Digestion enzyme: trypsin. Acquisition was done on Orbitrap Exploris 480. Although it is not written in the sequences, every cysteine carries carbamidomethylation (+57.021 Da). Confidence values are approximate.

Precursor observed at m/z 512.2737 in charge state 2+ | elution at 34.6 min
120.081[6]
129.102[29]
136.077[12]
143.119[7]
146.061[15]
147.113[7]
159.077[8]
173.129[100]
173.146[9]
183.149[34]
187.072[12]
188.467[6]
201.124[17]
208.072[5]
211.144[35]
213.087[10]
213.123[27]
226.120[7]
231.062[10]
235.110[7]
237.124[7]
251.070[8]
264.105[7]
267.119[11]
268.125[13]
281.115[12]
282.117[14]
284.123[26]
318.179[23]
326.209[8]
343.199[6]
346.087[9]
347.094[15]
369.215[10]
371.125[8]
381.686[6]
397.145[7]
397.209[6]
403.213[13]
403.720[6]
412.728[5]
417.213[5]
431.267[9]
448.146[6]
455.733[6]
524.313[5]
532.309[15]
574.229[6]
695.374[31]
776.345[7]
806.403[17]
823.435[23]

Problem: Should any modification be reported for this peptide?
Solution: None to report.

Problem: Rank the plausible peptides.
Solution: SLQYTIGNK - firm, 99%

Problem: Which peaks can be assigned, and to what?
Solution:
129.102 y1-H2O
136.077 imm Y
147.113 y1
173.129 a2
201.124 b2
318.179 y3
403.213 y7-H2O²⁺
431.267 y4
532.309 y5
695.374 y6
806.403 y7-NH3
823.435 y7

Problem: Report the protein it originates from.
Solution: DNA, SC005 (AO090005001484, Q2UPW2, Aspergillus oryzae), residues 614 to 622.

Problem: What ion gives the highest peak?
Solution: m/z 173.129 is labelled a2, which refers to the first 2 residues (SL), charge 1+, minus CO.